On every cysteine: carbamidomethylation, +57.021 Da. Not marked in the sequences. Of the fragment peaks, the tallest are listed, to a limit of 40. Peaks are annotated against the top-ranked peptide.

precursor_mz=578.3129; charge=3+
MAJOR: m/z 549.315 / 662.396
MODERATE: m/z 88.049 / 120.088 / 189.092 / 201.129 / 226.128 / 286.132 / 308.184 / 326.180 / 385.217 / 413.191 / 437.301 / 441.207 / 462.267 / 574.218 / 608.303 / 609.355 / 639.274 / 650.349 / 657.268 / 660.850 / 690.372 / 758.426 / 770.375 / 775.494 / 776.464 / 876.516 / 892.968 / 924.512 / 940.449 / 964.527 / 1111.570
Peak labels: 462.267 -> y4, 657.268 -> b6, 690.372 -> y13++, 876.516 -> y8
Candidates:
#1 (pyro)-QELSSELSTLLSSLSR | 90%
Precursor mass error: +16.0 ppm | Intensity explained: 11% | Backbone bonds with an ion: 4 of 15 | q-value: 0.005 | Protein match: Nucleoporin NUP188 (NUP188, Q5SRE5) | Location: 1685-1700 | Organism: Homo sapiens

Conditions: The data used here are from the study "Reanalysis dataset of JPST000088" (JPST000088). The sample material stems from Homo sapiens. Proteolysis: trypsin. The spectra were recorded on TripleTOF 5600.